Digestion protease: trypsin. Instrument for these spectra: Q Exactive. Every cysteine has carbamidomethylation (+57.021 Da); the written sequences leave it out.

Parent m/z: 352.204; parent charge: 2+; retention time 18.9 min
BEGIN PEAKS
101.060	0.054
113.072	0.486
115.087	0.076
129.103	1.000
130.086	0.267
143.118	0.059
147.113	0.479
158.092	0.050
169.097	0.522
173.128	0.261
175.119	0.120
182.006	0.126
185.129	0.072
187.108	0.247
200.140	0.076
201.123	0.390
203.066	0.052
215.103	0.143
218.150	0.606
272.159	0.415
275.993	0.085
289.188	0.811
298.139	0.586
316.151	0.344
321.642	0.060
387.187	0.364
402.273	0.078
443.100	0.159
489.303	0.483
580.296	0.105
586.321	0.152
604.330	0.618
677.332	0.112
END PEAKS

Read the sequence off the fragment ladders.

The 2+ precursor at m/z 352.204 corresponds to a neutral mass of 702.393 Da.

y ladder from the C-terminus, baseline water + proton = 19.018:
y1 147.113: +128.095 = K
y2 218.150: +71.037 = A
y3 289.188: +71.038 = A
y4 402.273: +113.085 = L/I
y5 489.303: +87.030 = S
y6 604.330: +115.027 = D
Last y -> MH+ (whole peptide): 99.07 = V

VDSLAAK is the matched peptide, and its calculated mass is 702.391 Da. Caveat: nothing in these steps tells L from I.

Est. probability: 99%
Assignments:
129.103,y(1)-H2O+
130.086,y(1)-NH3+
147.113,y(1)+
185.129,int LA
187.108,a(2)+
200.140,y(2)-H2O+
201.123,y(2)-NH3+
203.066,int DS
215.103,b(2)+
218.150,y(2)+
272.159,y(3)-NH3+
289.188,y(3)+
298.139,int DSL-H2O
316.151,int DSL
387.187,int DSLA
402.273,y(4)+
489.303,y(5)+
586.321,y(6)-H2O+
604.330,y(6)+